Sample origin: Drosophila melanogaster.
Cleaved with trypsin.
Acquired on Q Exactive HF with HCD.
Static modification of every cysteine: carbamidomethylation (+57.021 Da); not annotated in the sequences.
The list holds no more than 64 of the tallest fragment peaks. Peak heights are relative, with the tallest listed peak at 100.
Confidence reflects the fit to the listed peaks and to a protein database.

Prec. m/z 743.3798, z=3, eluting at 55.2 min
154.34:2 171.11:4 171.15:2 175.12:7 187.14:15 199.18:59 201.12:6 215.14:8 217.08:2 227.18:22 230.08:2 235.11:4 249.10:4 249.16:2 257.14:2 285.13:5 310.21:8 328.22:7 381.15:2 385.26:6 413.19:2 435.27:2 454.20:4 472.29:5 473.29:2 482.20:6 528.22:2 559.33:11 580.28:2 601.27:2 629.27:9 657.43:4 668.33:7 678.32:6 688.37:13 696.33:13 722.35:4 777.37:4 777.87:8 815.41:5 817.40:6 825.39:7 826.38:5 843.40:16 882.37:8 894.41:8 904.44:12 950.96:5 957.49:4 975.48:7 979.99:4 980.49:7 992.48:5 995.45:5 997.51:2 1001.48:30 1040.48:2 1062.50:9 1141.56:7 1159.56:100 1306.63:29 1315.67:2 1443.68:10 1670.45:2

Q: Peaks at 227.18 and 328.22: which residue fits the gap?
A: A residue mass of 101.05, that of threonine (T), matches the observed gap of 101.04.

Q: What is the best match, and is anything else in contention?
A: IITLTDQHFPSASEESSPIR
Certainty: high, 99%
Other contenders: nothing close

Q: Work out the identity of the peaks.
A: y1 = 175.12 | IT-CO internal = 187.14 | a2 = 199.18 | IT internal = 215.14 | TD internal = 217.08 | b2 = 227.18 | HF-CO internal = 257.14 | HF internal = 285.13 | b3-H2O = 310.21 | b3 = 328.22 | DQH internal = 381.15 | y3 = 385.26 | QHF internal = 413.19 | y4 = 472.29 | TDQH internal = 482.20 | DQHF internal = 528.22 | y5 = 559.33 | y11^2 = 580.28 | y6 = 688.37 | y13^2 = 722.35 | y14-H2O^2 = 777.37 | y14-NH3^2 = 777.87 | y7 = 817.40 | y16^2 = 894.41 | y8 = 904.44 | y17^2 = 950.96 | y9 = 975.48 | y18-H2O^2 = 992.48 | y18^2 = 1001.48 | y10 = 1062.50 | y11-H2O = 1141.56 | y11 = 1159.56 | y12 = 1306.63 | y13 = 1443.68

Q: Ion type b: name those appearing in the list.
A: b2 and b3.